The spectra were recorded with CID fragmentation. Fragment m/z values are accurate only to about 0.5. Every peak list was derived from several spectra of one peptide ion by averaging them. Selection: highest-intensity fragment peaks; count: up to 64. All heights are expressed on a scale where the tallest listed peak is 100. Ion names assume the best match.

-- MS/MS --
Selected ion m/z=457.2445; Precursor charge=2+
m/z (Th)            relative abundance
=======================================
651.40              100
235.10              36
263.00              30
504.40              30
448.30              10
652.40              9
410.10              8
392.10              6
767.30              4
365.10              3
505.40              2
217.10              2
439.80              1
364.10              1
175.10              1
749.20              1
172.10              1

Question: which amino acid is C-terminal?
Lysine, i.e. K.

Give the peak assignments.
a2 = 235.10; b2 = 263.00; b3-H2O = 392.10; b3 = 410.10; prec-H2O 2+ = 448.30; y4 = 504.40; y4 13C = 505.40; y5 = 651.40; y5 13C = 652.40; b6 = 767.30

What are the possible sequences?
DFFPFLK
Certainty: fairly high

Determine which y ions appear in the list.
y4 and y5.

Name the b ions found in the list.
b2, b3 and b6.

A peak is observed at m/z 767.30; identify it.
What appears at m/z 767.30 is b6, namely the first 6 residues (DFFPFL), charge 1+.